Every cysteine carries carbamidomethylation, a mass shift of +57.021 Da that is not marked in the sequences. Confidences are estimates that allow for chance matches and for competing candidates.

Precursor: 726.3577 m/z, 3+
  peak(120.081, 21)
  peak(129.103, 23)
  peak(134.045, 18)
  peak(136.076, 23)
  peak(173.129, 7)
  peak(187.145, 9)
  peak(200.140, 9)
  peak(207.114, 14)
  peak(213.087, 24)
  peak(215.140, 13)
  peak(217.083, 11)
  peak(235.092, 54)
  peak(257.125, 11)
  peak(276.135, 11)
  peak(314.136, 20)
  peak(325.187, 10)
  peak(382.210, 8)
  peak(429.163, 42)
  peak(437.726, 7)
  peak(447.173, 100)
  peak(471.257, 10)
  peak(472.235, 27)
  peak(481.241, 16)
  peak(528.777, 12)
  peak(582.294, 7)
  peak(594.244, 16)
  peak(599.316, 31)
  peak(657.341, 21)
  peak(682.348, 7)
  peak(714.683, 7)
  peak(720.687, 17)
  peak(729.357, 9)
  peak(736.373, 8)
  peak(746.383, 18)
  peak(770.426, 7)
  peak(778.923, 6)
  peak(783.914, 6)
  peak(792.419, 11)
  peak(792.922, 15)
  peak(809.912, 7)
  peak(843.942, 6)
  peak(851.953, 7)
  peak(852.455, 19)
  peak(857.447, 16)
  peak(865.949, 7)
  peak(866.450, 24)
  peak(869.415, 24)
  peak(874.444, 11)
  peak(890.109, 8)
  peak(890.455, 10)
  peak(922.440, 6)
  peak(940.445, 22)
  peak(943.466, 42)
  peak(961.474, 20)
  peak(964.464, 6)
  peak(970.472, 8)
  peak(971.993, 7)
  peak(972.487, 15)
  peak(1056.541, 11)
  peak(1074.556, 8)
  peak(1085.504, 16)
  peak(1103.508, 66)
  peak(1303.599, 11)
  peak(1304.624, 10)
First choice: ITQQQFQSIYAKFFPDTD 0.99
Mods: none
Monoisotopic mass: 2176.0477 Da
Protein match: Recoverin (RCVRN, P35243)
Position in protein: 44-61
Protein's organism: Homo sapiens
Precursor neutral mass: 2176.051 Da
Ions assigned:
  120.081 imm(F)
  134.045 y(1)
  136.076 imm(Y)
  187.145 a(2)
  200.140 AK internal
  213.087 PD internal
  215.140 b(2)
  217.083 y(2)-18
  235.092 y(2)
  257.125 QQ internal
  276.135 QF internal
  314.136 PDT internal
  325.187 b(3)-18
  429.163 y(4)-18
  447.173 y(4)
  471.257 b(4)
  582.294 b(5)-17
  594.244 y(5)
  599.316 b(5)
  720.687 parent-17(3+)
  729.357 b(6)-17
  746.383 b(6)
  792.419 b(13)(2+)
  792.922 b(13)(2+) M+1
  857.447 b(14)-17(2+)
  865.949 b(14)(2+)
  869.415 y(7)
  874.444 b(7)
  922.440 y(8)-18
  940.445 y(8)
  943.466 b(8)-18
  961.474 b(8)
  971.993 b(16)(2+)
  972.487 b(16)(2+) M+1
  1056.541 b(9)-18
  1074.556 b(9)
  1085.504 y(9)-18
  1103.508 y(9)

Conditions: The sample was obtained from Homo sapiens. Note that fragmentation was by HCD.